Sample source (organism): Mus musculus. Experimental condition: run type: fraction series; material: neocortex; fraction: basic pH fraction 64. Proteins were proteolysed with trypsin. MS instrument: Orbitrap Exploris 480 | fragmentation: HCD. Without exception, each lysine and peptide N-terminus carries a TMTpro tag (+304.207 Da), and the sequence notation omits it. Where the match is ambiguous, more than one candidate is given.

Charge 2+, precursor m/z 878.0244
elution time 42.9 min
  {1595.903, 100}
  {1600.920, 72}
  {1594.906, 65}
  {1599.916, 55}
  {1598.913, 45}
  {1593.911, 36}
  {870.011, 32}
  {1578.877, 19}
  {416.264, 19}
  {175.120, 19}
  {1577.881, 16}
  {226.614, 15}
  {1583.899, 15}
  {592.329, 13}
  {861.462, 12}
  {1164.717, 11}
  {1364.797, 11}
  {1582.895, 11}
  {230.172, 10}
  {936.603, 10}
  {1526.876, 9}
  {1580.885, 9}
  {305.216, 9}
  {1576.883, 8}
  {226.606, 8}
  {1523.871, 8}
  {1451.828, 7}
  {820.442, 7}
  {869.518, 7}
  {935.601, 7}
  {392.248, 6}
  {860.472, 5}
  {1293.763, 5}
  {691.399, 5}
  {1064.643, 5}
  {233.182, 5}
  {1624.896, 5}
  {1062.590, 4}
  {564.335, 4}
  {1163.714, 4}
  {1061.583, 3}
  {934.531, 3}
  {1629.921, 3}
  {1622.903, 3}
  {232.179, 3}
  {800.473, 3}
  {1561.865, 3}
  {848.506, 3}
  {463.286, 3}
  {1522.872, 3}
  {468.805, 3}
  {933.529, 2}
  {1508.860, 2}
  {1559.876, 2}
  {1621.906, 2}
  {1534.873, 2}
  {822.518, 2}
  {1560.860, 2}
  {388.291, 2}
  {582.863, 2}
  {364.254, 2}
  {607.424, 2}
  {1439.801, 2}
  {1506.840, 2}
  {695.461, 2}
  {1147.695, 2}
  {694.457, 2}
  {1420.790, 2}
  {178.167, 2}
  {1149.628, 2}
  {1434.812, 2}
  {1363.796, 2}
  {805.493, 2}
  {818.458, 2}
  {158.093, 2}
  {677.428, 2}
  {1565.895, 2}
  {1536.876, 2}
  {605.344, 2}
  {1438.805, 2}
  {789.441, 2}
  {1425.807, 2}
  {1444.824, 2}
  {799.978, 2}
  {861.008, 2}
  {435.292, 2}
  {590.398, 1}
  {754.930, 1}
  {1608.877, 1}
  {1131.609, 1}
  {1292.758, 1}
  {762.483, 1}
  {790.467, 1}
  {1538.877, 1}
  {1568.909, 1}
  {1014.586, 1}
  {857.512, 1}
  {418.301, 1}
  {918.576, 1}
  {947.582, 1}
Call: SAEVELQSKR, very likely, 90%
Modifications: only the fixed ones
Formula: C63[13C]14H133N17[15N]4O24
Monoisotopic mass: 1754.0183 Da
Precursor mass error: +9.1 ppm
Matched intensity: 13%
Cleavages seen: 9 of 9
Protein match: Plectin (Plec, Q9QXS1)
Location: 1718-1727
Neutral mass: 1754.034 Da
Interpreted peaks:
y1+ 175.120
y2+ 607.424
y3+ 694.457
y4+ 822.518
y5+ 935.601
y6+ 1064.643
y7+ 1163.714
y8+ 1292.758
y9+ 1363.796
b1+ 392.248
b2+ 463.286
b3+ 592.329
b4+ 691.399
b5+ 820.442
b6+ 933.529
b7+ 1061.583
y1-NH3+ 158.093
y2-NH3+ 590.398
y3-NH3+ 677.428
y4-NH3+ 805.493
y5-NH3+ 918.576
a1+ 364.254
a2+ 435.292
a3+ 564.335
whole tag 305.216
b7+ M+1 1062.590